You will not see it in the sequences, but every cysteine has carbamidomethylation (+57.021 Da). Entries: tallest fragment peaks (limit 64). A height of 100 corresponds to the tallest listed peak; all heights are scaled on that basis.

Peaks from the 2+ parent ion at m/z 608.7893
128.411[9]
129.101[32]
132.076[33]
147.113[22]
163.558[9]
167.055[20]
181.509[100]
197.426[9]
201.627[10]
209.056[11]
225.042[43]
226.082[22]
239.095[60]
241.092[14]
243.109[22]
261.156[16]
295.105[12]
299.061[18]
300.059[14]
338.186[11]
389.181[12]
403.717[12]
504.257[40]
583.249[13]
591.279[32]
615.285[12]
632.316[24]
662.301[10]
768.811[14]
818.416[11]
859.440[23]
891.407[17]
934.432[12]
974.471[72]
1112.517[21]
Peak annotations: y1 +K = 147.113, y2 +N = 261.156, y4 +GW = 504.257, y5 +Q = 632.316, y7 +NL = 859.440, y8 +D = 974.471, b2 +NQ = 243.109, y1-H2O = 129.101, y5-NH3 = 615.285, b2-NH3 = 226.082
Best match: NQDNLQGWNK
Certainty: 99%
Molecular formula: C51H77N17O18 | Matched intensity: 35% | Cleavages seen: 6 of 9 | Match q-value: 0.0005 | From protein: UMP-CMP kinase (CMPK1, P30085) | Residues: 97-106 | Protein's organism: Homo sapiens | Order taken from the database: N1-Q2, N4-L5, G7-W8

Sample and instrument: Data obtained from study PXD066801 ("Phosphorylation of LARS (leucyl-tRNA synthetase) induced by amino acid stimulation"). Organism of origin: Homo sapiens. Experimental condition: strain: HEK293T; material: cells; genotype: overexpression of FLAG-tagged LARS; extract: anti-FLAG affinity purification, in-gel digest of LARS band. Proteins were proteolysed with trypsin. Measured on Orbitrap Eclipse.